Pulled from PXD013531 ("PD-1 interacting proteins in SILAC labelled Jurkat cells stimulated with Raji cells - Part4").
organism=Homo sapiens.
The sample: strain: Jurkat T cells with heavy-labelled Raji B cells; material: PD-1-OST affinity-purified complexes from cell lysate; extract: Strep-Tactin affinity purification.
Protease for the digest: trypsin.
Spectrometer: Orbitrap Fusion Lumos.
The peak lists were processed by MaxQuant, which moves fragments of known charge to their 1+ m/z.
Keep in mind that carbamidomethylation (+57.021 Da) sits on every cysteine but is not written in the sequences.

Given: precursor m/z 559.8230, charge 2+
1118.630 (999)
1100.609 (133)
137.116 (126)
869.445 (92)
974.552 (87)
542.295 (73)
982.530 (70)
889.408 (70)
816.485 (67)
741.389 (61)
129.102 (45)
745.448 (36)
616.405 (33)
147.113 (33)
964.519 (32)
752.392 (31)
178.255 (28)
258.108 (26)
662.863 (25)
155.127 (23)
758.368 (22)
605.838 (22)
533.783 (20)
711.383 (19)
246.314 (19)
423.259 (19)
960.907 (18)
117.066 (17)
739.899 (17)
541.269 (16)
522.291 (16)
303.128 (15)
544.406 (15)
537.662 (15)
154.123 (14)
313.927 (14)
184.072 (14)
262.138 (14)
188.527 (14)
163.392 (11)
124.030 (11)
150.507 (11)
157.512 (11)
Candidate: K[Label:13C(6)15N(2)]LQSLEQEK[Label:13C(6)15N(2)] (prob. 85%)
Chemical formula: C35[13C]12H83N9[15N]4O17 | Monoisotopic mass: 1117.6314 Da | Cleavages seen: 5 of 8 | Taxon: Homo sapiens | Precursor neutral mass: 1117.631 Da | Residues whose order the peaks leave open: S4-L5, E6-E8
Fragment annotation: {"137.12": "y1-18", "155.13": "y1", "541.27": "y4", "741.39": "y6", "869.45": "y7", "964.52": "b8", "982.53": "y8"}